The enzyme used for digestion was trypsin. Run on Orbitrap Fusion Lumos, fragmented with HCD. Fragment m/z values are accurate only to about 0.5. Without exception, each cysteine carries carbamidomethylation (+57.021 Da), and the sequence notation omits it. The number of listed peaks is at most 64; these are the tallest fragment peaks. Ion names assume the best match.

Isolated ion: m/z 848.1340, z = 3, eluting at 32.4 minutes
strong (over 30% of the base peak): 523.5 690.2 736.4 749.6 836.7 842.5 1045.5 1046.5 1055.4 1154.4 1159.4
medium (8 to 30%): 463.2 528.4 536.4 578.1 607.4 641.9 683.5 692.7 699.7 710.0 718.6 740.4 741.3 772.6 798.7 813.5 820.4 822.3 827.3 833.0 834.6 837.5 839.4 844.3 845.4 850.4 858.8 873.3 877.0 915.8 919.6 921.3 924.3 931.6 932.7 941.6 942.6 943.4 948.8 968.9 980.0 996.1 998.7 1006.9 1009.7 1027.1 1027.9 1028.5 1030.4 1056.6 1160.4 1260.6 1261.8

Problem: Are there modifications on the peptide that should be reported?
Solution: Nope.

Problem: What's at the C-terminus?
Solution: The residue is lysine (K).

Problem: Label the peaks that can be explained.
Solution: y10 = 1045.5, y10+i = 1046.5, y10²⁺ = 523.5, y7 = 736.4, b21-H2O²⁺ or b10 = 1154.4, parent-H2O³⁺ = 842.5, b13²⁺ = 749.6, b9 = 1055.4, y11 = 1159.4, b9²⁺ = 528.4, b10²⁺ = 578.1, y5 = 536.4, y6 = 607.4, y12 = 1260.6, b11²⁺ = 641.9, b9+i = 1056.6, y10-NH3 = 1028.5, b12²⁺ = 692.7, y11+i = 1160.4

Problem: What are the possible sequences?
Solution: KKVTLEDQIVQTNPVLEAFGNAK
Match probability: 99%

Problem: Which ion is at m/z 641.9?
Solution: The identity of the m/z 641.9 peak is b11²⁺: the first 11 residues (KKVTLEDQIVQ), charge 2+.